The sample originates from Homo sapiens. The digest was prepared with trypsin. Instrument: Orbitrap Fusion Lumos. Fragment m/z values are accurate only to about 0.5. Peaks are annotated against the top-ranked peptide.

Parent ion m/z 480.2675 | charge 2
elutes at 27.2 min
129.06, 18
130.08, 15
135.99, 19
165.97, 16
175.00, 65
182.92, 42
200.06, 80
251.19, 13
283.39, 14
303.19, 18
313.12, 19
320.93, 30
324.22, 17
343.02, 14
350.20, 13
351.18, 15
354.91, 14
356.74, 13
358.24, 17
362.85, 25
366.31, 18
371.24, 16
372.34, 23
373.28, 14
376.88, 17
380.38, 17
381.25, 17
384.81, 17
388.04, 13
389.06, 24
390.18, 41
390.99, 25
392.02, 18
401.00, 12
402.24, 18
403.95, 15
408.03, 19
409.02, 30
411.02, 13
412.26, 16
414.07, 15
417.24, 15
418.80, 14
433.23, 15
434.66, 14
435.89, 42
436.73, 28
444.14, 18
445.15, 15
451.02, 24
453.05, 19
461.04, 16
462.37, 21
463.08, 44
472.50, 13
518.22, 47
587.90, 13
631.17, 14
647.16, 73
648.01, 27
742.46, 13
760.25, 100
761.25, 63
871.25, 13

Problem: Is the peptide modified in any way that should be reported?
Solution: No reportable modification.

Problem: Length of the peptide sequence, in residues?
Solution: Residues: 8.

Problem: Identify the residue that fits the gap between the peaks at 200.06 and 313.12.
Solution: Difference 113.06, in line with leucine or isoleucine (L/I) (residue mass 113.08).

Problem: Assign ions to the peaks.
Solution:
ion	m/z
y1 +R	175.00
y2 +K	303.19
y3 +S	390.18
y4 +Q	518.22
y5 +E	647.16
y5 2+	324.22
y6 +L	760.25
b2 +AQ	200.06
b3 +L	313.12
b2-NH3	182.92
y5 13C	648.01
y6 13C	761.25

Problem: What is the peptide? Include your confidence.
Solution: AQLEQSKR (prob. 99%)